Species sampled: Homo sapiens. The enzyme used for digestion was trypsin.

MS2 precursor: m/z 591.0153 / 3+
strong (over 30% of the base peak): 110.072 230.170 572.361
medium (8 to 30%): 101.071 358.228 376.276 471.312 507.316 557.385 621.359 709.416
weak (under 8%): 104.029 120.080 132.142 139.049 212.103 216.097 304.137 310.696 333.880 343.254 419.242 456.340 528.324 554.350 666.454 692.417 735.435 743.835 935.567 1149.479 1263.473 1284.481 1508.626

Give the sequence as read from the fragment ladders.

Precursor (3+) at m/z 591.0153: neutral mass 1770.024 Da.

y ladder as read from the C-terminus, with water plus a proton (19.018) as the base:
y1 376.276: +357.258 = K(+229.16)
y2 507.316: +131.040 = M
y3 621.359: +114.043 = N
Step from the last y ion to MH+: 1149.67 = a gap, left open

b ladder, starting at 1.007 for a proton, read from the N-terminus:
b1 358.228: +357.221 = Q with the terminal +229.16
b2 471.312: +113.084 = L/I
b3 572.361: +101.049 = T
b4 709.416: +137.055 = H

From b 709.416, y 621.359 and the neutral mass: 441.26 = a gap, left open

That gives [+229.1629]-QLTH[gap 441.26]NMK[+229.1629]; these steps do not settle the rest. Each L may be isoleucine.

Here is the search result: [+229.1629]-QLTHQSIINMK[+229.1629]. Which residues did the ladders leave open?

441.26 Da is QSII, whose residues add up to 441.259.
Its calculated mass is 1770.023 Da, and the precursor gives 1770.024.

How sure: almost certain, 99%
Annotation:
Imm-Q: 101.071
Imm-H: 110.072
internal QS: 216.097
whole tag: 230.170
b1: 358.228
y1: 376.276
b5²⁺: 419.242
b2: 471.312
y2: 507.316
b3-H2O: 554.350
b3: 572.361
y3: 621.359
b4: 709.416